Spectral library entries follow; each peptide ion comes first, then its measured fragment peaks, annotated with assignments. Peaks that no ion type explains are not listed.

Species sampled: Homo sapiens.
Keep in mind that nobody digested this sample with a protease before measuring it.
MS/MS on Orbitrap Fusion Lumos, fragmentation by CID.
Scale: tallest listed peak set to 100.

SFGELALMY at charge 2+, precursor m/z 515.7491
182.081 34 y1
245.131 9 int LM
313.121 49 y2
403.163 3 b4-H2O
421.171 38 b4
426.205 91 y3
497.239 55 y4
534.255 31 b5
587.281 18 b6-H2O
605.293 100 b6
610.326 42 y5
700.369 3 b7-H2O
718.377 57 b7
831.410 11 b8-H2O
849.417 93 b8
Match confidence: 99%